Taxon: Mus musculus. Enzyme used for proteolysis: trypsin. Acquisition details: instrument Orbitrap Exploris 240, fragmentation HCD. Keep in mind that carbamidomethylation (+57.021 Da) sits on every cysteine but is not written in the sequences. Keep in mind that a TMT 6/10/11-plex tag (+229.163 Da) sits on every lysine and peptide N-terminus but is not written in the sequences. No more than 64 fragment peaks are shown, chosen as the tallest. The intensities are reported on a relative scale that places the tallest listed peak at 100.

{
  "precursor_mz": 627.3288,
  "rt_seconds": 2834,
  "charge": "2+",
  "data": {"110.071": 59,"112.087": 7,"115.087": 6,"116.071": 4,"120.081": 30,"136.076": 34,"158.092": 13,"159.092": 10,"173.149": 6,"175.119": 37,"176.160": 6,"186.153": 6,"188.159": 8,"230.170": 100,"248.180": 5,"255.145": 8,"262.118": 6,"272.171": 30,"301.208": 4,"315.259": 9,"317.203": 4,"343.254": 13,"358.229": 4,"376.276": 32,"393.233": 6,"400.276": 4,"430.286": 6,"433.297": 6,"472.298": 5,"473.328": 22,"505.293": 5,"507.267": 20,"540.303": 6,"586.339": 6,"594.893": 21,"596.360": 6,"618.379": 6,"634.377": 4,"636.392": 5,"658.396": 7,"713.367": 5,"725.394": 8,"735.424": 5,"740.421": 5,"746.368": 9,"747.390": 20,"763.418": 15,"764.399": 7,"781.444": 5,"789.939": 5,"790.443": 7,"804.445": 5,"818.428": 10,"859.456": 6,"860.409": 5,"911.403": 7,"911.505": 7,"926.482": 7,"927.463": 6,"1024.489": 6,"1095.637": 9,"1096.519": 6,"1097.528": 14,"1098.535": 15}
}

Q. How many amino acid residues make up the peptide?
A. 10 residues in total.

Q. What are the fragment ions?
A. 112.087: R-NH3 immonium; 120.081: F immonium; 158.092: y1-NH3; 175.119: y1; 230.170: whole tag; 262.118: int. FGG; 315.259: a1; 343.254: b1; 400.276: b2; 507.267: y5; 747.390: b5; 818.428: b6; 911.403: y9

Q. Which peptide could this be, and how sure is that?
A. LGMTDAFGGR 99%

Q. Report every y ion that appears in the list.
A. y1, y5 and y9.

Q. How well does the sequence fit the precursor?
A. Theoretical m/z = 627.3291, thus error = -0.5 ppm.

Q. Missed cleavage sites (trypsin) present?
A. No site was missed.